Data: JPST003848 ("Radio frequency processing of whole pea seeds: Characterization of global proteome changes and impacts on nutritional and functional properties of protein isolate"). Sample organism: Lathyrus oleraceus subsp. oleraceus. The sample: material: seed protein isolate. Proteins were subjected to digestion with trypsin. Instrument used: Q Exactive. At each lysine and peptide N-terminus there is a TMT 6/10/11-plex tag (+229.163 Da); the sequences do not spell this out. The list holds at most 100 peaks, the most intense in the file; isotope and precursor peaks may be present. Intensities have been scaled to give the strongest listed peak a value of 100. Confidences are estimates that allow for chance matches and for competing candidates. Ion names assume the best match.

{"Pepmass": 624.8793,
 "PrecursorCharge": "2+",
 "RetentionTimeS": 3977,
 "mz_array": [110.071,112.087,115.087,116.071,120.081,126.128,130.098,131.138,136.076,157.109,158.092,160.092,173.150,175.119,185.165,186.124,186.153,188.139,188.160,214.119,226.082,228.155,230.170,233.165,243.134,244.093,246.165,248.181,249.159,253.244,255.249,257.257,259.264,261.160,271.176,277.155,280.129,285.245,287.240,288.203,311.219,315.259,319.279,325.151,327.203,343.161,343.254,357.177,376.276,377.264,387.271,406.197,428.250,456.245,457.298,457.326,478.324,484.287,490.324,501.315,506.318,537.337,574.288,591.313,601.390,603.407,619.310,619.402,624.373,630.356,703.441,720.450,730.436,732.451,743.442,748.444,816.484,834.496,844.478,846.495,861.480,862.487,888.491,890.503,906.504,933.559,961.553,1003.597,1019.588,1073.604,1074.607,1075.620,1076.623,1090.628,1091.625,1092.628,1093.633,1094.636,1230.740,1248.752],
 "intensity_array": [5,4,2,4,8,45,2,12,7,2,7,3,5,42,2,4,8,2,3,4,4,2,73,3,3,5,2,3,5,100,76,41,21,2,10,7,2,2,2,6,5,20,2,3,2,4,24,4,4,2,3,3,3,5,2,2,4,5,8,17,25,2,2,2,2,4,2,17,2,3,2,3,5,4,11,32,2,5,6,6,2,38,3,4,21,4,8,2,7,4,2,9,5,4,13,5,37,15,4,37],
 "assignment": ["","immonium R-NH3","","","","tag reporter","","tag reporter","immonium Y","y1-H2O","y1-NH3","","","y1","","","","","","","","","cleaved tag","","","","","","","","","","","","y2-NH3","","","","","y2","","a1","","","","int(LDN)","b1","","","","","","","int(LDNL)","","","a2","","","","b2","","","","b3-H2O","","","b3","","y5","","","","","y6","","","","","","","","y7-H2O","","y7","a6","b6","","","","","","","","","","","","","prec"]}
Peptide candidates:
1. IYLDNLIR: 0.95
Elemental formula: C55[13C]4H98N13[15N]O15
Theoretical neutral mass: 1247.7441 Da
Error: -0.0 ppm
Backbone bonds with an ion: 5 of 7
Order not shown by the fragments: D4-L6